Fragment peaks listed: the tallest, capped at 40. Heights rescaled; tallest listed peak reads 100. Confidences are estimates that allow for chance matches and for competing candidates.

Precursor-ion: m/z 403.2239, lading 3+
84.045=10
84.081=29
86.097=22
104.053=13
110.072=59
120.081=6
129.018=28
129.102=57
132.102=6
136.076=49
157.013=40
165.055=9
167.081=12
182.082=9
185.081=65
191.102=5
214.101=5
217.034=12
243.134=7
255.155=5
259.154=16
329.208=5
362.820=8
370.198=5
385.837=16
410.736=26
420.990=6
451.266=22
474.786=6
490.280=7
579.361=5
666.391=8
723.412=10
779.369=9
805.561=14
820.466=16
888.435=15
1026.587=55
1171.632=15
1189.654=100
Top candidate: QMKPGSKIRY
Probability: 99%
Formula: C53H90N16O14S; Theoretical neutral mass: 1206.6543 Da; Precursor mass error: -3.7 ppm; Share of listed intensity explained: 36%; Bond coverage: 7 of 9; Measured neutral mass: 1206.650 Da; Order not shown by the fragments: Q1-M2, I8-R9
Peak assignments:
Imm-Q-NH3	84.045
Imm-K-NH3	84.081
Imm-L/I	86.097
Imm-M	104.053
Imm-Y	136.076
y1	182.082
b4²⁺	243.134
b7-H2O²⁺	370.198
y7²⁺	410.736
y3	451.266
y8²⁺	474.786
y4	579.361
y5	666.391
y6	723.412
y7	820.466
b9	1026.587

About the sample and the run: The sample under study is from Homo sapiens. Sample details: extract: MHC class I immunoprecipitated peptides. The peptides were measured without protease digestion. Instrument for these spectra: orbitrap.